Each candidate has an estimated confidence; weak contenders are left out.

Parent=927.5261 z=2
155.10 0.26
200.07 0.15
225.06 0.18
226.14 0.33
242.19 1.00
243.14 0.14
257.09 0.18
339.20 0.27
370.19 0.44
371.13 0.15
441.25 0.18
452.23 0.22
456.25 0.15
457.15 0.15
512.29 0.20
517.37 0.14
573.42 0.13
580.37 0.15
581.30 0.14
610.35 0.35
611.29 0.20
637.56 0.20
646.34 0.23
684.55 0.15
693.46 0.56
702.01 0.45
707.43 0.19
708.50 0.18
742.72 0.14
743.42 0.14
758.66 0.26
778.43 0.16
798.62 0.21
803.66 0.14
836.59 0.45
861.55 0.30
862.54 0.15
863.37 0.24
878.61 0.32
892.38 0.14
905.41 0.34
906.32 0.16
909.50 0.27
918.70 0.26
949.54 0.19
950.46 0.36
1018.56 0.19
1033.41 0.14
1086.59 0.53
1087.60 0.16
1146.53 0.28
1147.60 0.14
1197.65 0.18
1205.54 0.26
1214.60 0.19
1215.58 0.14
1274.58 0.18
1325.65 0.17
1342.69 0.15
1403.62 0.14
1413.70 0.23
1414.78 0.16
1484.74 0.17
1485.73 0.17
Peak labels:
155.10,y1
226.14,y2
339.20,y3
452.23,y4
580.37,y5
836.59,y7
949.54,y8
1086.59,y9
1214.60,y10
1342.69,y11
1413.70,y12
707.43,y12^2+
1484.74,y13
242.19,b2
370.19,b3
441.25,b4
512.29,b5
905.41,b8
1018.56,b9
1146.53,b10
1274.58,b11
702.01,b12^2+
1197.65,y10-17
225.06,b2-17
918.70,precursor-18^2+
371.13,b3 iso1
906.32,b8 iso1
1087.60,y9 iso1
1147.60,b10 iso1
1215.58,y10 iso1
1414.78,y12 iso1
1485.73,y13 iso1
Possible identities:
1) LQQAAQQHIQQQLLAK[+8.0142] 0.99
Formula: C74[13C]6H136N24[15N]2O24; Error: +0.7 ppm; Matched intensity: 56%; Cleavages seen: 14 of 15; From protein: G patch domain-containing protein 8 (GPATCH8, Q9UKJ3); Location: 1323-1338; Neutral mass: 1853.038 Da; Stretches of unproven order: L1-Q2

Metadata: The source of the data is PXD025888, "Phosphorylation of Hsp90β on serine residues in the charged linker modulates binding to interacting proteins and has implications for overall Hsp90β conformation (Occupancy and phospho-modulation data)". The sample was obtained from Homo sapiens. Analysis was carried out on Orbitrap Fusion. MS2 resolution: low (0.5 m/z tolerance).